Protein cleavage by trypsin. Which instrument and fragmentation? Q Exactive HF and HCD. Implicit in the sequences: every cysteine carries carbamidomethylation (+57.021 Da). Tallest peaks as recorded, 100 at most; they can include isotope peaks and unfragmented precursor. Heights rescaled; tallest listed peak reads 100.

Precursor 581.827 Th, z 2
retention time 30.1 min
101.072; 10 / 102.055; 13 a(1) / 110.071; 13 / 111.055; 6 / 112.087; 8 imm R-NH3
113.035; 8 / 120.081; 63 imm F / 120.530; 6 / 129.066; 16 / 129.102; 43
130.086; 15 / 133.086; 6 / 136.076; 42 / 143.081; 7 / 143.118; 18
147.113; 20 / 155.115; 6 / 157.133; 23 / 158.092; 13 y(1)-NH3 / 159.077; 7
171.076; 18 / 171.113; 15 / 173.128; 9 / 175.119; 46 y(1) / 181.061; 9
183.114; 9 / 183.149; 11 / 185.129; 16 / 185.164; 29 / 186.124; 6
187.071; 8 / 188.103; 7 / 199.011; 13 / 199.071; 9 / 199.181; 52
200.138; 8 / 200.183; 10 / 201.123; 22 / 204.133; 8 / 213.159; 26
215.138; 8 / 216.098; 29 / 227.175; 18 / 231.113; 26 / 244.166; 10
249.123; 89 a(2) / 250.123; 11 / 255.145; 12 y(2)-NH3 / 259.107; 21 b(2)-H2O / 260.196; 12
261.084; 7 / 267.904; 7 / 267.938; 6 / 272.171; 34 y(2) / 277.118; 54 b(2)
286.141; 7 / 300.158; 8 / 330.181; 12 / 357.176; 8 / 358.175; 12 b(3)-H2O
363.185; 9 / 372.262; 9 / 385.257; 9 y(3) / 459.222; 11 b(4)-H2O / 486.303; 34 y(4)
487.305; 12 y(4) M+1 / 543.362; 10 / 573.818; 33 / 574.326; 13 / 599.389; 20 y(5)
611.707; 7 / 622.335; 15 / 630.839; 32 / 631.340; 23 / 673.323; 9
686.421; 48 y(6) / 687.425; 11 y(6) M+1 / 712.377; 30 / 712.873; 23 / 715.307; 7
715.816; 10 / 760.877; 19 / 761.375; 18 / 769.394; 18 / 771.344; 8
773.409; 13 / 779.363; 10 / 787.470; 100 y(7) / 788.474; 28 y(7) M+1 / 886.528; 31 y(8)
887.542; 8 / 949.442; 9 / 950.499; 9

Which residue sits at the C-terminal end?
The residue is arginine (R).

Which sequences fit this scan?
EFVTSLTLPR
Probability: 0.99

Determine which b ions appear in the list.
b2.

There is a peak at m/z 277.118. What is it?
m/z 277.118 represents b(2), namely the first 2 residues (EF), charge 1+.

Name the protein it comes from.
6-phosphogluconate dehydrogenase, decarboxylating (H312_03375, A0A059EW14), residues 58 to 67.

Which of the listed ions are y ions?
y1, y2, y3, y4, y5, y6, y7 and y8.